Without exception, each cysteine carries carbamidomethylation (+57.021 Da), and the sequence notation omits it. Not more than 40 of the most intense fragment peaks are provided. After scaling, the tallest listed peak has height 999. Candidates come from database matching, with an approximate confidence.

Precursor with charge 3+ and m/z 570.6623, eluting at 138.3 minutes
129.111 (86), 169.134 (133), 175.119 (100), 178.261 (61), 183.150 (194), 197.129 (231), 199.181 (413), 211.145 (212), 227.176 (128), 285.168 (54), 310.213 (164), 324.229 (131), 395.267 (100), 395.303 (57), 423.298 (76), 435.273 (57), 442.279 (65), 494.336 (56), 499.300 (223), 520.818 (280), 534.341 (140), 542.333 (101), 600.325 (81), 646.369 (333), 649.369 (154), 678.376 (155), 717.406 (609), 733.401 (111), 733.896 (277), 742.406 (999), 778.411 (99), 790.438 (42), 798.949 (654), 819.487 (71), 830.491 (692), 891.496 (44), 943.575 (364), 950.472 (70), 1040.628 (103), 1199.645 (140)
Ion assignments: 175.119 is y1, 435.273 is y3, 534.341 is y4, 649.369 is y5, 778.411 is y6, 891.496 is y7, 1199.645 is y10, 600.325 is y10++, 678.376 is y11++, 742.406 is y12++, 798.949 is y13++, 227.176 is b2, 819.487 is b7, 733.401 is y12-H2O++, 733.896 is y12-NH3++, 790.438 is y13-NH3++, 199.181 is a2, 285.168 is internal QR
Candidates, best first:
* ILQRPPNLEDVFLR (65%)
* LLQRPPNLEDVFLR (35%)
I/L variants: identical fragment masses.
Measured neutral mass: 1708.965 Da

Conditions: Organism: Rhizobium etli CFN 42. Recorded for this sample: strain: CFN42; material: free-living cells; setting: free-living culture; time: 6 h growth; medium: minimal medium with ammonium chloride and succinate. The peptides come from proteins digested with trypsin. Instrument = LTQ; fragmentation = HCD.